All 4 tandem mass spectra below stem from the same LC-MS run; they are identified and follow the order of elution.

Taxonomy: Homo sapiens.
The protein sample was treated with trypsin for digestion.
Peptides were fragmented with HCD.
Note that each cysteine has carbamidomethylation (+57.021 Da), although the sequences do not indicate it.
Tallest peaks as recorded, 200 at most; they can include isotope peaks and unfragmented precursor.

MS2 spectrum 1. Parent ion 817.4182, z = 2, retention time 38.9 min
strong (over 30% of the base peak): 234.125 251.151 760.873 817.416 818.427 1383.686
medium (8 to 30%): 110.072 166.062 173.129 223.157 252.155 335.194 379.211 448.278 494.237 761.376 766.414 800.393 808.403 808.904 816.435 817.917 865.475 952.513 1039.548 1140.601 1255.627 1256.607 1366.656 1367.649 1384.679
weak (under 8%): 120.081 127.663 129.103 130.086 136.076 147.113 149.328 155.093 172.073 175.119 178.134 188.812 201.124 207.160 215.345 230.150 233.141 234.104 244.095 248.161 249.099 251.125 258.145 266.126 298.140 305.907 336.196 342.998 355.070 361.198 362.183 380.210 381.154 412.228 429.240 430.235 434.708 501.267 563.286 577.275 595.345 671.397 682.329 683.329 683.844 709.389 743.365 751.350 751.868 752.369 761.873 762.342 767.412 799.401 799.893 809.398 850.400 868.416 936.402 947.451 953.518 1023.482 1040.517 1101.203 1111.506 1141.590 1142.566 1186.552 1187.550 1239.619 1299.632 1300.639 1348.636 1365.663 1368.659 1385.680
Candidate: LHQDTSSVGNFISTK
Confidence in the match: 0.99
Monoisotopic mass: 1632.8107 Da
Precursor mass error: +6.8 ppm
Intensity explained: 73%
Source protein: Protein-glutamine gamma-glutamyltransferase 5 (TGM5, O43548)
Peak labels: 110.072 -> Imm-H; 120.081 -> Imm-F; 129.103 -> y1-H2O; 130.086 -> y1-NH3; 147.113 -> y1; 172.073 -> internal-GN; 173.129 -> internal-IS-CO; 201.124 -> internal-IS; 223.157 -> a2; 230.150 -> y2-H2O; 233.141 -> b2-H2O; 244.095 -> internal-QD; 248.161 -> y2; 251.151 -> b2; 252.155 -> b2 isotope; 266.126 -> internal-HQ; 335.194 -> y3; 336.196 -> y3 isotope; 361.198 -> b3-H2O; 362.183 -> b3-NH3; 379.211 -> b3; 381.154 -> internal-HQD; 434.708 -> b8++; 448.278 -> y4; 494.237 -> b4; 577.275 -> b5-H2O; 595.345 -> y5; 682.329 -> b6; 683.329 -> y13-H2O++; 709.389 -> y6; 751.350 -> b7-H2O; 751.868 -> y14-H2O++; 752.369 -> y14-NH3++; 760.873 -> y14++; 761.376 -> y14++ isotope; 761.873 -> y14++ 2nd isotope; 766.414 -> y7; 767.412 -> y7 isotope; 808.403 -> prec-H2O++; 808.904 -> prec-NH3++; 817.416 -> prec++; 817.917 -> prec++ isotope; 850.400 -> b8-H2O; 865.475 -> y8; 868.416 -> b8; 952.513 -> y9; 953.518 -> y9 isotope; 1039.548 -> y10; 1140.601 -> y11; 1186.552 -> b11; 1187.550 -> b11 isotope; 1255.627 -> y12; 1299.632 -> b12; 1300.639 -> b12 isotope; 1365.663 -> y13-H2O; 1366.656 -> y13-NH3; 1367.649 -> y13-NH3 isotope; 1368.659 -> y13-NH3 2nd isotope; 1383.686 -> y13; 1384.679 -> y13 isotope; 1385.680 -> y13 2nd isotope

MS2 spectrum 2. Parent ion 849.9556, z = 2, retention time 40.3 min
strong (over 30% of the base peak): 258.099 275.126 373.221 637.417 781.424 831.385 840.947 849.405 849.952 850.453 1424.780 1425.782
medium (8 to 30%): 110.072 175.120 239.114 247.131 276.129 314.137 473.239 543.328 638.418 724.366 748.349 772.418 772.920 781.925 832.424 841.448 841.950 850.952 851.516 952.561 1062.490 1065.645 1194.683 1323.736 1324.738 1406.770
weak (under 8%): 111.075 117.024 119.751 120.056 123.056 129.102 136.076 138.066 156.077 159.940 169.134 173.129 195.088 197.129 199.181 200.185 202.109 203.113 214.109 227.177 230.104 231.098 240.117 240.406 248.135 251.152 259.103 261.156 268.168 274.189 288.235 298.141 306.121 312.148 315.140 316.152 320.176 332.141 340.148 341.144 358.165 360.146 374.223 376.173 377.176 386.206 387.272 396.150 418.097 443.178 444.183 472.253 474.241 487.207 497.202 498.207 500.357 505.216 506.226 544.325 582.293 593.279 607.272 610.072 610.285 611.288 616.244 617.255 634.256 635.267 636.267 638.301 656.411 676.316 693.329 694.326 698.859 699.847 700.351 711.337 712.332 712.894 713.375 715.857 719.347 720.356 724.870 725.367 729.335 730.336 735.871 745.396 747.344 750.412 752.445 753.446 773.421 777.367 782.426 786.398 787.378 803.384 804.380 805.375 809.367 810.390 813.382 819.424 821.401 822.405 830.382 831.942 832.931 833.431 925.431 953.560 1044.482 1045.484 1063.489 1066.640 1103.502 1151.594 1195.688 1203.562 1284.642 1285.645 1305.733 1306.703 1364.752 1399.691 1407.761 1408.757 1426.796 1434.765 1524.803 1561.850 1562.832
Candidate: HHTEEITVDHLLVR
Confidence in the match: 0.99
Monoisotopic mass: 1697.8849 Da
Precursor mass error: +6.9 ppm
Intensity explained: 70%
Source protein: Protein-glutamine gamma-glutamyltransferase 5 (TGM5, O43548)
Peak labels: 110.072 -> Imm-H; 111.075 -> Imm-H isotope; 175.120 -> y1; 199.181 -> internal-LL-CO; 200.185 -> internal-LL-CO isotope; 227.177 -> internal-LL; 231.098 -> internal-TE; 239.114 -> internal-HT; 240.117 -> internal-HT isotope; 247.131 -> a2; 248.135 -> a2 isotope; 251.152 -> internal-HL; 274.189 -> y2; 275.126 -> b2; 276.129 -> b2 isotope; 298.141 -> internal-TVD-H2O; 316.152 -> internal-TVD; 358.165 -> b3-H2O; 376.173 -> b3; 377.176 -> b3 isotope; 387.272 -> y3; 487.207 -> b4-H2O; 497.202 -> internal-HTEE; 498.207 -> internal-HTEE isotope; 500.357 -> y4; 505.216 -> b4; 616.244 -> b5-H2O; 634.256 -> b5; 637.417 -> y5; 638.418 -> y5 isotope; 712.894 -> y12++; 719.347 -> a6; 729.335 -> b6-H2O; 747.344 -> b6; 752.445 -> y6; 753.446 -> y6 isotope; 772.418 -> y13-H2O++; 772.920 -> y13-H2O++ isotope; 773.421 -> y13-H2O++ 2nd isotope; 781.424 -> y13++; 781.925 -> y13++ isotope; 782.426 -> y13++ 2nd isotope; 830.382 -> b7-H2O; 840.947 -> prec-H2O++; 841.448 -> prec-H2O++ isotope; 841.950 -> prec-H2O++ 2nd isotope; 849.952 -> prec++; 850.453 -> prec++ isotope; 850.952 -> prec++ 2nd isotope; 952.561 -> y8; 953.560 -> y8 isotope; 1044.482 -> b9-H2O; 1045.484 -> b9-H2O isotope; 1062.490 -> b9; 1063.489 -> b9 isotope; 1065.645 -> y9; 1066.640 -> y9 isotope; 1194.683 -> y10; 1195.688 -> y10 isotope; 1306.703 -> y11-NH3; 1323.736 -> y11; 1324.738 -> y11 isotope; 1406.770 -> y12-H2O; 1407.761 -> y12-H2O isotope; 1408.757 -> y12-H2O 2nd isotope; 1424.780 -> y12; 1425.782 -> y12 isotope; 1426.796 -> y12 2nd isotope; 1561.850 -> y13

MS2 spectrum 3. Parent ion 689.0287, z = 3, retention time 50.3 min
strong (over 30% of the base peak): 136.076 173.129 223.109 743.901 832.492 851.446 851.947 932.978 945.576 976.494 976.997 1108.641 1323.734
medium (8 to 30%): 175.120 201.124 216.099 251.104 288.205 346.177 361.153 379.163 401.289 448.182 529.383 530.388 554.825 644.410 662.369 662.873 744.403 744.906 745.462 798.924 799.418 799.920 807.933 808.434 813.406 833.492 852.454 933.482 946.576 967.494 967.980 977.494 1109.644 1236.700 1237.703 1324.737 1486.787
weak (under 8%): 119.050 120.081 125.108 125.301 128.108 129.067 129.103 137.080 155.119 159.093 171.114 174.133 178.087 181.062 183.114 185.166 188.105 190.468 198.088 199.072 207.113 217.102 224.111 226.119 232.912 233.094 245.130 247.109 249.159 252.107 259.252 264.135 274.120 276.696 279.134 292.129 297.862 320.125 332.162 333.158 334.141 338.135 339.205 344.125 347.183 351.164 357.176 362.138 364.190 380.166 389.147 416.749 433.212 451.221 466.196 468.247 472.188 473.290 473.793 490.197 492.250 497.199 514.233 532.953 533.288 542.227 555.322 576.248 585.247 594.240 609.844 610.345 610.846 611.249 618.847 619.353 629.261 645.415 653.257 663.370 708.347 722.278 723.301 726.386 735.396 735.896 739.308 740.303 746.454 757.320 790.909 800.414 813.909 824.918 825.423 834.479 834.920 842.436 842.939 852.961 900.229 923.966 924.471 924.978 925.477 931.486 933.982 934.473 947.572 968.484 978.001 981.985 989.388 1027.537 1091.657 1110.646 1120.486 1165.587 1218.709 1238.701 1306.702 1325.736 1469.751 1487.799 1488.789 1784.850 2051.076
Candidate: ISYSQYSQYLSTDKLIR
Confidence in the match: 0.99
Monoisotopic mass: 2064.0528 Da
Precursor mass error: +5.6 ppm
Intensity explained: 88%
Source protein: Protein-glutamine gamma-glutamyltransferase 5 (TGM5, O43548)
Peak labels: 136.076 -> Imm-Y; 137.080 -> Imm-Y isotope; 173.129 -> a2; 174.133 -> a2 isotope; 175.120 -> y1; 183.114 -> b2-H2O; 188.105 -> internal-SQ-CO; 198.088 -> internal-SQ-H2O; 201.124 -> b2; 216.099 -> internal-SQ; 217.102 -> internal-SQ isotope; 223.109 -> internal-SY-CO; 224.111 -> internal-SY-CO isotope; 233.094 -> internal-SY-H2O; 251.104 -> internal-SY; 252.107 -> internal-SY isotope; 264.135 -> internal-QY-CO; 288.205 -> y2; 292.129 -> internal-QY; 320.125 -> internal-SYS-H2O; 338.135 -> internal-SYS; 346.177 -> b3-H2O; 347.183 -> b3-H2O isotope; 361.153 -> internal-YSQ-H2O; 364.190 -> b3; 379.163 -> internal-YSQ; 380.166 -> internal-YSQ isotope; 401.289 -> y3; 416.749 -> y7++; 433.212 -> b4-H2O; 451.221 -> b4; 466.196 -> internal-SYSQ; 473.290 -> y8++; 473.793 -> y8++ isotope; 492.250 -> internal-SQYL; 529.383 -> y4; 530.388 -> y4 isotope; 542.227 -> internal-YSQY; 554.825 -> y9++; 555.322 -> y9++ isotope; 609.844 -> y10-H2O++; 610.345 -> y10-NH3++; 610.846 -> y10-NH3++ isotope; 618.847 -> y10++; 619.353 -> y10++ isotope; 644.410 -> y5; 645.415 -> y5 isotope; 662.369 -> y11++; 662.873 -> y11++ isotope; 663.370 -> y11++ 2nd isotope; 743.901 -> y12++; 744.403 -> y12++ isotope; 744.906 -> y12++ 2nd isotope; 745.462 -> y6; 798.924 -> y13-H2O++; 799.418 -> y13-NH3++; 799.920 -> y13-NH3++ isotope; 800.414 -> y13-NH3++ 2nd isotope; 807.933 -> y13++; 808.434 -> y13++ isotope; 832.492 -> y7; 833.492 -> y7 isotope; 842.436 -> y14-H2O++; 842.939 -> y14-H2O++ isotope; 851.446 -> y14++; 851.947 -> y14++ isotope; 852.454 -> y14++ 2nd isotope; 852.961 -> y14++ 3rd isotope; 923.966 -> y15-H2O++; 924.471 -> y15-H2O++ isotope; 924.978 -> y15-H2O++ 2nd isotope; 925.477 -> y15-H2O++ 3rd isotope; 932.978 -> y15++; 933.482 -> y15++ isotope; 933.982 -> y15++ 2nd isotope; 945.576 -> y8; 946.576 -> y8 isotope; 947.572 -> y8 2nd isotope; 967.494 -> y16-H2O++; 967.980 -> y16-NH3++; 968.484 -> y16-NH3++ isotope; 976.494 -> y16++; 976.997 -> y16++ isotope; 977.494 -> y16++ 2nd isotope; 978.001 -> y16++ 3rd isotope; 1108.641 -> y9; 1109.644 -> y9 isotope; 1110.646 -> y9 2nd isotope; 1236.700 -> y10; 1237.703 -> y10 isotope; 1238.701 -> y10 2nd isotope; 1306.702 -> y11-NH3; 1323.734 -> y11; 1324.737 -> y11 isotope; 1325.736 -> y11 2nd isotope; 1486.787 -> y12; 1487.799 -> y12 isotope

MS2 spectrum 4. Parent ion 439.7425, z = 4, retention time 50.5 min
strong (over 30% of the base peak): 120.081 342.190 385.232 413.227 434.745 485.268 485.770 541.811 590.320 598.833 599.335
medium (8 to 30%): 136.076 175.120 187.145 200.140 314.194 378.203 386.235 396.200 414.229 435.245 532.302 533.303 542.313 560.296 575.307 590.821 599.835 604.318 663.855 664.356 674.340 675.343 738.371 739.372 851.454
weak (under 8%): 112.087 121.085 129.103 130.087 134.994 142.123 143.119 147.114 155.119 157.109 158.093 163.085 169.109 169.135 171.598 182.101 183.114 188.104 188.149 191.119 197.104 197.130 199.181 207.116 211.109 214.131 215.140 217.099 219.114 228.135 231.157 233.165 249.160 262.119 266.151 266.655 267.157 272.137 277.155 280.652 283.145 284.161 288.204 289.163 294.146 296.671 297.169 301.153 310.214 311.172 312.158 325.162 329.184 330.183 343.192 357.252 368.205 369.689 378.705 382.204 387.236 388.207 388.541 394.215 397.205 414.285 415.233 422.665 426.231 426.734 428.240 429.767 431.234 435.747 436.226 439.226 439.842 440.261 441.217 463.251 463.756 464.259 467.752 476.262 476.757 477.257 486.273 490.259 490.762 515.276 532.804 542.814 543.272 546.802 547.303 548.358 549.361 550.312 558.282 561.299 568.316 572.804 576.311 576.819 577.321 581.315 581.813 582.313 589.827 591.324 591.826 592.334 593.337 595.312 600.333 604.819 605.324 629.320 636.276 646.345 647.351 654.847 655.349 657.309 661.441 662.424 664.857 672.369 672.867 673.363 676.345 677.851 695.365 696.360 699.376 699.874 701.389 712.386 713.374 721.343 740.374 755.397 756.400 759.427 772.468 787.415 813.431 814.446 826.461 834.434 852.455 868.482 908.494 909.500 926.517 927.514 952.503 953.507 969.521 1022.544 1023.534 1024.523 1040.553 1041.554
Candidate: RGQAFNLTLYFRNR
Confidence in the match: 0.99
Monoisotopic mass: 1754.9329 Da
Precursor mass error: +4.6 ppm
Intensity explained: 86%
Source protein: Protein-glutamine gamma-glutamyltransferase 5 (TGM5, O43548)
Peak labels: 112.087 -> Imm-R-NH3; 120.081 -> Imm-F; 121.085 -> Imm-F isotope; 136.076 -> Imm-Y; 157.109 -> y1-H2O; 158.093 -> y1-NH3; 163.085 -> b3-NH3++; 171.598 -> b3++; 175.120 -> y1; 187.145 -> internal-LT-CO; 188.149 -> internal-LT-CO isotope; 191.119 -> internal-AF-CO; 197.104 -> b2-NH3; 197.130 -> internal-LT-H2O; 200.140 -> internal-NL-CO; 207.116 -> b4++; 214.131 -> b2; 215.140 -> internal-LT; 219.114 -> internal-AF; 228.135 -> internal-NL; 249.160 -> internal-LY-CO; 262.119 -> internal-FN; 272.137 -> y2-NH3; 277.155 -> internal-LY; 280.652 -> b5++; 289.163 -> y2; 296.671 -> y4++; 311.172 -> internal-NLT-H2O; 314.194 -> a3; 325.162 -> b3-NH3; 329.184 -> internal-NLT; 342.190 -> b3; 343.192 -> b3 isotope; 369.689 -> y5-NH3++; 378.203 -> y5++; 378.705 -> y5++ isotope; 385.232 -> a4; 386.235 -> a4 isotope; 387.236 -> a4 2nd isotope; 394.215 -> b7++; 396.200 -> b4-NH3; 397.205 -> b4-NH3 isotope; 413.227 -> b4; 414.229 -> b4 isotope; 415.233 -> b4 2nd isotope; 426.231 -> y6-NH3++; 426.734 -> y6-NH3++ isotope; 428.240 -> y3-NH3; 434.745 -> y6++; 435.245 -> y6++ isotope; 435.747 -> y6++ 2nd isotope; 436.226 -> b8-NH3++; 476.262 -> y7-H2O++; 476.757 -> y7-NH3++; 477.257 -> y7-NH3++ isotope; 485.268 -> y7++; 485.770 -> y7++ isotope; 486.273 -> y7++ 2nd isotope; 532.302 -> a5; 533.303 -> a5 isotope; 541.811 -> y8++; 542.313 -> y8++ isotope; 542.814 -> y8++ 2nd isotope; 543.272 -> b5-NH3; 560.296 -> b5; 561.299 -> b5 isotope; 575.307 -> y4-NH3; 576.311 -> y4-NH3 isotope; 589.827 -> y9-H2O++; 590.320 -> y9-NH3++; 590.821 -> y9-NH3++ isotope; 591.324 -> y9-NH3++ 2nd isotope; 591.826 -> y9-NH3++ 3rd isotope; 598.833 -> y9++; 599.335 -> y9++ isotope; 599.835 -> y9++ 2nd isotope; 600.333 -> y9++ 3rd isotope; 646.345 -> a6; 647.351 -> a6 isotope; 657.309 -> b6-NH3; 663.855 -> y10-NH3++; 664.356 -> y10-NH3++ isotope; 664.857 -> y10-NH3++ 2nd isotope; 672.369 -> y10++; 672.867 -> y10++ isotope; 673.363 -> y10++ 2nd isotope; 674.340 -> b6; 675.343 -> b6 isotope; 676.345 -> b6 2nd isotope; 699.376 -> y11-NH3++; 699.874 -> y11-NH3++ isotope; 738.371 -> y5-NH3; 739.372 -> y5-NH3 isotope; 740.374 -> y5-NH3 2nd isotope; 755.397 -> y5; 756.400 -> y5 isotope; 851.454 -> y6-NH3; 852.455 -> y6-NH3 isotope; 868.482 -> y6; 952.503 -> y7-NH3; 953.507 -> y7-NH3 isotope; 969.521 -> y7